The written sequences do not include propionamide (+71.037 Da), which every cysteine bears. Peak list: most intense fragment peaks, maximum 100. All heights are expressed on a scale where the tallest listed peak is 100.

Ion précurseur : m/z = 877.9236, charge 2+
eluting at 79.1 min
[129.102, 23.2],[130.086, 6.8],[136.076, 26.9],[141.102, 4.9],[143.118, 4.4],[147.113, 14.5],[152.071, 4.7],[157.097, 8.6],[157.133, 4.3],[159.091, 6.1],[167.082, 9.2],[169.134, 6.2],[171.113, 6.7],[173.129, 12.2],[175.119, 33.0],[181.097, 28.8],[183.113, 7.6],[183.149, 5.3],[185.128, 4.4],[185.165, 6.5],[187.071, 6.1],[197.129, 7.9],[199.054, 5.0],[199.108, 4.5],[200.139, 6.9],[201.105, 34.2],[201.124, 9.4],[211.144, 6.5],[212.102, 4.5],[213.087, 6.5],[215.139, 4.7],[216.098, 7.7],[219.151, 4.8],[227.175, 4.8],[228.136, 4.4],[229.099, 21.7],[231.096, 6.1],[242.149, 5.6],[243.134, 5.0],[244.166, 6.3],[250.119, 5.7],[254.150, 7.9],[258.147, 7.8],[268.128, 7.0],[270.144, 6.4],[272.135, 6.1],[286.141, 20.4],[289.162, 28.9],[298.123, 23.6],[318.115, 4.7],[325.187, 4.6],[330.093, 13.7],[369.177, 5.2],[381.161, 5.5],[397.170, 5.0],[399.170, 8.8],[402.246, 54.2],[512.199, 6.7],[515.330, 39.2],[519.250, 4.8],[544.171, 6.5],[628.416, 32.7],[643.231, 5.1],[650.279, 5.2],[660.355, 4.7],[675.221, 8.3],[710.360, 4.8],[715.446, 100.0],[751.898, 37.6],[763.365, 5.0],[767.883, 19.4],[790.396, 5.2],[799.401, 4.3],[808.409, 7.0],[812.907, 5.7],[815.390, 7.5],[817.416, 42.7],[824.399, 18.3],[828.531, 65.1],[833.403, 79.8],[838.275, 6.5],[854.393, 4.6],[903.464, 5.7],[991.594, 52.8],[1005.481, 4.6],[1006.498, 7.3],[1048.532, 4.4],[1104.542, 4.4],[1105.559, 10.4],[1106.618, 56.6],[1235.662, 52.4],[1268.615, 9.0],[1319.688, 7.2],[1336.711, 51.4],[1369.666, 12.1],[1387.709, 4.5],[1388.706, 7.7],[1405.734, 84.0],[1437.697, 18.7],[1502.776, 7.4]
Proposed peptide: M(ox)PCTEDYLSLILNR (99%)
Modified residues: oxidation on M1 | Molecular formula: C75H123N19O25S2 | Theoretical neutral mass: 1753.8379 Da | Error: -3.0 ppm | Matched intensity: 42% | Backbone bonds with an ion: 11 of 13 | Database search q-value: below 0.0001 | Source protein: Albumin (ALB, P02769) | Taxon: Bos taurus | Neutral mass: 1753.833 Da | Order not shown by the fragments: M1-C3
Peak identities: imm Y (136.076); y1 (175.119); b2-CH4SO (181.097); y2-NH3 (272.135); y2 (289.162); y3 (402.246); y4 (515.330); y5 (628.416); y6 (715.446); y7 (828.531); y8 (991.594); y9 (1106.618); y10 (1235.662); y11-NH3 (1319.688); y11 (1336.711)

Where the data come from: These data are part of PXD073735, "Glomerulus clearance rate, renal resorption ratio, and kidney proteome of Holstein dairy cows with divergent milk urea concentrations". The sample is from Bos taurus. Recorded for this sample: strain: German Holstein; material: kidney cortex and medulla; medium: total mixed ration, 15% crude protein. The protease here was trypsin. Source instrument: Q Exactive HF.